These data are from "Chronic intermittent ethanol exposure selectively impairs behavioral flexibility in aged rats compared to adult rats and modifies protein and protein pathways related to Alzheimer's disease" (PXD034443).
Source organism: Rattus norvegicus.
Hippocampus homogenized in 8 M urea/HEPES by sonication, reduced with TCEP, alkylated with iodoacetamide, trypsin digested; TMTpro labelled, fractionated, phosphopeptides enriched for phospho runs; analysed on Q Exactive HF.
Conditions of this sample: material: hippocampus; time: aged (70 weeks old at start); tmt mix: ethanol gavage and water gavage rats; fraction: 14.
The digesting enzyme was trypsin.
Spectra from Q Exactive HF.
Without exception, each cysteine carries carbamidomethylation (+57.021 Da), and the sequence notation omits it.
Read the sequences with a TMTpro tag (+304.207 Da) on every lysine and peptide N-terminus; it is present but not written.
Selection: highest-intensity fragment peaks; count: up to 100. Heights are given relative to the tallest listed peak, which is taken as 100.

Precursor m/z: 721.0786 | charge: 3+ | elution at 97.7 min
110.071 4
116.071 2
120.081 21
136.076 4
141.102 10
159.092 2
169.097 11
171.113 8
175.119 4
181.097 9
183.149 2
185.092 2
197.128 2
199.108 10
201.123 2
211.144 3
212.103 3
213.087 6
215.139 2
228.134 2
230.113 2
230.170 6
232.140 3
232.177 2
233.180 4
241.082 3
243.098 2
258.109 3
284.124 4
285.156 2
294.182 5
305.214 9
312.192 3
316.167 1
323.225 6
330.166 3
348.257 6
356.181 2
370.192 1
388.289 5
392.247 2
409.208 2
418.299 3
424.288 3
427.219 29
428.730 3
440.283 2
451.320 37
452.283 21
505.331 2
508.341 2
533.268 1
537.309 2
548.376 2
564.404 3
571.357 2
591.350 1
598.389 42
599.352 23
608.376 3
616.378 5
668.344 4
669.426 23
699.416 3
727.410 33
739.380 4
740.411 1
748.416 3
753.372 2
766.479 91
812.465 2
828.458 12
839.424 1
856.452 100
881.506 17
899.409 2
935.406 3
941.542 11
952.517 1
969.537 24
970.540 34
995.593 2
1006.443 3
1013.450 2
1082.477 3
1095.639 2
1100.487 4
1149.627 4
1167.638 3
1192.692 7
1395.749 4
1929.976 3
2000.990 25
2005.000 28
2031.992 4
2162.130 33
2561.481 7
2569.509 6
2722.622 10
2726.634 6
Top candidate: FFQELPTLDPAFK
Est. probability: 99%
Chemical formula: C92[13C]14H159N17[15N]4O26; Share of listed intensity explained: 68%; Cleavages seen: 12 of 12; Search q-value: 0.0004; Protein: Pyridoxal-dependent decarboxylase domain-containing protein 1 (Pdxdc1, A0A1W2Q6L1); Location: 431-443; Species: Rattus norvegicus; Neutral mass: 2160.214 Da
Annotated peaks: 856.452 b4+ | 766.479 y4+ | 598.389 y2+ | 451.320 y1+ | 727.410 b3+ | 427.219 int PTLD | 969.537 b5+ | 599.352 b2+ | 669.426 y3+ | 120.081 imm(F) | 452.283 b1+ | 881.506 y5+ | 828.458 a4+ | 941.542 a5+ | 169.097 int PA | 199.108 int PT | 141.102 int PA-CO | 305.214 whole tag | 181.097 int PT-H2O | 171.113 int PT-CO | 1192.692 y8+ | 213.087 int DP | 294.182 int LPT-H2O | 1149.627 b7-H2O+ | 1395.749 b9+ | 284.124 int DPA | 1167.638 b7+ | 699.416 a3+ | 424.288 a1+ | 258.109 int QE | 211.144 int LP | 330.166 int TLD | 312.192 int LPT | 571.357 a2+ | 185.092 int DP-CO | 1095.639 y7+ | 183.149 int LP-CO | 230.113 int QE-CO | 197.128 int TL-H2O | 215.139 int TL | 316.167 int PAF | 952.517 b5-NH3+ | 839.424 b4-NH3+